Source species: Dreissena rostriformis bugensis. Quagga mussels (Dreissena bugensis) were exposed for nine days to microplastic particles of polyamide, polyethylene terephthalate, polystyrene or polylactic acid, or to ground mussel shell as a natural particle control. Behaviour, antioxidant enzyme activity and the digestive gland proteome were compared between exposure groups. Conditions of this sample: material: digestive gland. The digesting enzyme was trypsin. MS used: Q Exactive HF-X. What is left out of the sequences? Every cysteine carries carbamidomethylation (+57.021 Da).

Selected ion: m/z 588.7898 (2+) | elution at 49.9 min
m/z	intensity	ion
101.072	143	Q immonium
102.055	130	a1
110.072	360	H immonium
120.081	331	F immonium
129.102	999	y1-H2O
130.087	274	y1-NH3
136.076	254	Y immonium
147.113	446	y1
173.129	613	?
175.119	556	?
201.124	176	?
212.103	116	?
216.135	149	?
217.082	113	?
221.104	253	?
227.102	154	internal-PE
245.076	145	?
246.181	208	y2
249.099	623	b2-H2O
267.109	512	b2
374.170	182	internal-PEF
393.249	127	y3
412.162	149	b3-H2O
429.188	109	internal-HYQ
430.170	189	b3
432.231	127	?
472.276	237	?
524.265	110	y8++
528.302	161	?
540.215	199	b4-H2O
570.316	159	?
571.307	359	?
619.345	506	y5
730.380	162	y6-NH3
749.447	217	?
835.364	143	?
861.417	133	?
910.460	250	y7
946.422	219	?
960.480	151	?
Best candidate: EHYQPEFVK - 99%
PTMs: none
Elemental formula: C55H77N13O16
Calculated mass: 1175.5611 Da
Cleavages seen: 7 of 8
Order not shown by the fragments: P5-E6